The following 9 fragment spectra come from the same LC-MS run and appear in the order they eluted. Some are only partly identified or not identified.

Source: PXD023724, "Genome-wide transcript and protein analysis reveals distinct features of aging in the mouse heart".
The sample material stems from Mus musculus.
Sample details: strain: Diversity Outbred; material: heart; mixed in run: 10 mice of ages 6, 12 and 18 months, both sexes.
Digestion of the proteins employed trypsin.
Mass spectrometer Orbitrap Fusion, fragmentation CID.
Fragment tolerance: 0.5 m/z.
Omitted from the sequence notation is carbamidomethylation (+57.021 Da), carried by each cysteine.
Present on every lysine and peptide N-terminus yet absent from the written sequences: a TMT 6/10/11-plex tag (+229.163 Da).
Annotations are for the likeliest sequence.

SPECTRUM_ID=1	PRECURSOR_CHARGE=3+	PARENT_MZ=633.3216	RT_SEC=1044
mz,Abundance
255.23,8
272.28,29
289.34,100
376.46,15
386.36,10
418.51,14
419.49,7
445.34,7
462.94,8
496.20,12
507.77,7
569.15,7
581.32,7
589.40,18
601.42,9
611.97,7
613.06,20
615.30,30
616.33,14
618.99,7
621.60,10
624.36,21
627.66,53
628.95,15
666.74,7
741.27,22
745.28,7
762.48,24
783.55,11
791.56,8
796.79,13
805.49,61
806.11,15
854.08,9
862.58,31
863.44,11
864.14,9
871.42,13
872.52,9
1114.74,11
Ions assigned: y(2)+ = 289.34; b(12)++ = 805.49; b(13)++ = 862.58; b(9)++ = 615.30; y(2)-NH3+ = 272.28; b(11)++ = 741.27; y(3)+ = 418.51; b(12)-H2O++ = 796.79; b(8)+ = 1114.74; b(1)+ = 386.36; y(8)++ = 507.77; y(4)+ = 569.15
Proposed sequence: RLQSIGTENTEENR with a sodium ion in place of a proton (+21.982 Da) (unlocalised)
ID confidence: good, 90%

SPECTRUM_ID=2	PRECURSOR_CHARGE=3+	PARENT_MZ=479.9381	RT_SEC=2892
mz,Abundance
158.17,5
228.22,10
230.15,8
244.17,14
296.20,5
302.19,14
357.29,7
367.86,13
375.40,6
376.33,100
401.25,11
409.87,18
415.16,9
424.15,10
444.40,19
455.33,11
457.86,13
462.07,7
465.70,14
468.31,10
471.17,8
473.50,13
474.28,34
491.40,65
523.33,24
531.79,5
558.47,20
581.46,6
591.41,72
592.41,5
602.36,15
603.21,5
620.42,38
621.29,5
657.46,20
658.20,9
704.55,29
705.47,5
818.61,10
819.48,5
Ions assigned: y(1)+ = 376.33; b(3)+ = 591.41; y(2)+ = 491.40; y(3)+ = 620.42; b(4)+ = 704.55; b(2)+ = 444.40; b(5)++ = 409.87; y(3)-H2O+ = 602.36; y(4)++ = 367.86; b(5)+ = 818.61; y(5)++ = 424.15; y(3)+ iso1 = 621.29; b(4)+ iso1 = 705.47; b(5)+ iso1 = 819.48; y(3)-H2O+ iso1 = 603.21; b(3)+ iso1 = 592.41; b(7)++ = 531.79
Proposed sequence: TLM[Oxidation]LNEDK
ID confidence: firm, 99%
Error: -1.8 ppm | Cleavages seen: 6 of 7

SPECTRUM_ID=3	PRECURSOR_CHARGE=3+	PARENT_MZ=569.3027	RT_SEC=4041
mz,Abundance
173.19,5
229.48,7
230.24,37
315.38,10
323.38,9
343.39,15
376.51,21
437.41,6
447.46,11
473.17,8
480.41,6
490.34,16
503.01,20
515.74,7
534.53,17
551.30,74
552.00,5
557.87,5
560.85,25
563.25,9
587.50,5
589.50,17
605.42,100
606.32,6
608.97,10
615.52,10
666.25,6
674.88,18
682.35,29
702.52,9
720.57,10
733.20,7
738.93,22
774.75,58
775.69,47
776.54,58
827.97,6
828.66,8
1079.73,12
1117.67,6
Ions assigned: y(4)+ = 605.42; b(8)++ = 551.30; y(11)++ = 682.35; y(1)+ = 376.51; y(3)+ = 534.53; b(3)+ = 589.50; b(2)+ = 490.34; b(1)+ = 343.39; y(2)+ = 447.46; a(1)+ = 315.38; y(10)++ = 608.97; y(8)++ = 515.74; b(11)++ = 666.25; y(9)+ = 1117.67; y(4)+ iso1 = 606.32; y(4)-H2O+ = 587.50
Proposed sequence: LFVSGACDASAK, carrying a sodium ion in place of a proton (+21.982 Da) at an undetermined site
ID confidence: good, 90%

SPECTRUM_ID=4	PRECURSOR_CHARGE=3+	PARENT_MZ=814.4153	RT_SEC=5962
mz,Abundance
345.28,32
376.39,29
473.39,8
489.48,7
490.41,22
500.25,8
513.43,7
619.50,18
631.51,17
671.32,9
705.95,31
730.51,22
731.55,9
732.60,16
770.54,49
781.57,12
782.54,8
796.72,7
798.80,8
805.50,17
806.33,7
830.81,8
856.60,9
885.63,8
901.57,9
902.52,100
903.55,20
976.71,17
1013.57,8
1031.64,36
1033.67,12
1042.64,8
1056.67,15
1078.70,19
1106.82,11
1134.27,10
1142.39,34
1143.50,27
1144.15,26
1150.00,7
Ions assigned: nothing assigned
Proposed sequence: unassigned

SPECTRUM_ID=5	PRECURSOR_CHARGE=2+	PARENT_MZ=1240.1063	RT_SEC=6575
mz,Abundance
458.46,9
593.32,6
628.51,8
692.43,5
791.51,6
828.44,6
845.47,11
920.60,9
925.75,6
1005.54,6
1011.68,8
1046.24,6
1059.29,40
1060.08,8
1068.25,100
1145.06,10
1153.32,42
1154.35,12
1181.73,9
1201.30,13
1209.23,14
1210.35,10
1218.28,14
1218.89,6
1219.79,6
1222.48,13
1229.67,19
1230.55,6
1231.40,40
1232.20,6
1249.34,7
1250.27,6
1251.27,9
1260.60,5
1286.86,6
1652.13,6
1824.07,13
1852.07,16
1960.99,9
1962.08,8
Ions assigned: nothing assigned
Proposed sequence: no reliable match

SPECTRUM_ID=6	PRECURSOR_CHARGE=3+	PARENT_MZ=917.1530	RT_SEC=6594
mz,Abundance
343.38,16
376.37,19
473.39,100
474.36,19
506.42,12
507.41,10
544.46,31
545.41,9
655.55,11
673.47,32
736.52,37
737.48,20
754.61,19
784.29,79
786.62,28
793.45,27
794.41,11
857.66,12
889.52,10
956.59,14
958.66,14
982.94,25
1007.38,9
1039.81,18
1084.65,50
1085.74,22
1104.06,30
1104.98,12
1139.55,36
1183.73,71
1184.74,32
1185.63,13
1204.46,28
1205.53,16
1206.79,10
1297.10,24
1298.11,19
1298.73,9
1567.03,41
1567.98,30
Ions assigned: nothing assigned
Proposed sequence: no reliable match

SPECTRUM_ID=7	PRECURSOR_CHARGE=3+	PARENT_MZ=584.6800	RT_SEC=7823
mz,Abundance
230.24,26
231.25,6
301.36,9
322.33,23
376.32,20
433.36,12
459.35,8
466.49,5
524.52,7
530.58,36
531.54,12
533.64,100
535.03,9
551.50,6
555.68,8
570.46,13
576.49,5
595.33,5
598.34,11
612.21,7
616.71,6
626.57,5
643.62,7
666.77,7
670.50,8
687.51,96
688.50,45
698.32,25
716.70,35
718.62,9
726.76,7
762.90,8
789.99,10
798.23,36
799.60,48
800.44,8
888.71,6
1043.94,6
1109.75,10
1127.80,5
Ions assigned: nothing assigned
Proposed sequence: not identified

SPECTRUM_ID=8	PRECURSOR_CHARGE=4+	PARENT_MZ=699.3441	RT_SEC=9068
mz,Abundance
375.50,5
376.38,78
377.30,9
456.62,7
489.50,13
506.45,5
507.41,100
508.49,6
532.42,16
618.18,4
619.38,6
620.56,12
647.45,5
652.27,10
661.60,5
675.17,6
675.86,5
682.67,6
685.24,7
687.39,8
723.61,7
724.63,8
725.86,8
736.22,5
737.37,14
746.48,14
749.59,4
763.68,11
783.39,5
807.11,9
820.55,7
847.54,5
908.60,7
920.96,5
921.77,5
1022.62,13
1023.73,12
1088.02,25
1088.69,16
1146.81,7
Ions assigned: nothing assigned
Proposed sequence: no peptide assigned

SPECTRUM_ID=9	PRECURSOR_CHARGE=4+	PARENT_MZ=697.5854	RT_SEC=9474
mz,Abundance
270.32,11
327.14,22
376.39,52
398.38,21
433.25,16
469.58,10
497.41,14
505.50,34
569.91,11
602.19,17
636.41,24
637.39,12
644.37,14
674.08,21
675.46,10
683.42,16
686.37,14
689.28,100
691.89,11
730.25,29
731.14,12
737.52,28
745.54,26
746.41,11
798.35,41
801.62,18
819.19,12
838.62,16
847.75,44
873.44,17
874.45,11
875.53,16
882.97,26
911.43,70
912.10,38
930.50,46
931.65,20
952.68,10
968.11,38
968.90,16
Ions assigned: nothing assigned
Proposed sequence: none found